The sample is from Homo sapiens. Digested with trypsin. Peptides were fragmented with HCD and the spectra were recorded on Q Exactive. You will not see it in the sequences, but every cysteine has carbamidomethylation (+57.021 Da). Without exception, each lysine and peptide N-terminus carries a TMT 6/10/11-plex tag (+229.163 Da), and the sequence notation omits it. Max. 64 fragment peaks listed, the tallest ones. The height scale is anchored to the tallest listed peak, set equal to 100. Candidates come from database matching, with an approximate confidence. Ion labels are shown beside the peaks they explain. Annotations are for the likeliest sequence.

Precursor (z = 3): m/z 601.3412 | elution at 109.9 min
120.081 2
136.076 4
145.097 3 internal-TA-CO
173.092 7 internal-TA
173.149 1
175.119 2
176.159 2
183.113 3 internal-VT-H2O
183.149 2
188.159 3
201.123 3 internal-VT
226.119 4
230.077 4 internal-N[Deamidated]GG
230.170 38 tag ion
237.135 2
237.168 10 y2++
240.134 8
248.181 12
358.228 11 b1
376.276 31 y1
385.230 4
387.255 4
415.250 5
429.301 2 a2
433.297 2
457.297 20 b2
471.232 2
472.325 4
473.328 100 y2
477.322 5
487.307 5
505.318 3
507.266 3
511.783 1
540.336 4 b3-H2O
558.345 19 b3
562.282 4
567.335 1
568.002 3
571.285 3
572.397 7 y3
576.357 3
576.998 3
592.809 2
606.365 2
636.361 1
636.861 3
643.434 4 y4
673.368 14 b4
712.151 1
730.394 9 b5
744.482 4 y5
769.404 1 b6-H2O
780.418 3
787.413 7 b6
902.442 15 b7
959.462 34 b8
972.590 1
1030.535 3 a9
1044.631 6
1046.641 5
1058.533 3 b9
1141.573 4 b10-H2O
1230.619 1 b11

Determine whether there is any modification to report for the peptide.
Yes, namely deamidation on N4.

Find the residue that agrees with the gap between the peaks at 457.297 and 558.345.
The spacing comes out at 101.048. That corresponds to threonine (T), residue mass 101.048.

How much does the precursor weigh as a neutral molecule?
The value is 1801.002 Da, the product of (m/z − 1.00728) and 3.

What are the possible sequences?
QVTN[Deamidated]GGDGVTAVPK
Chance of being right: 0.99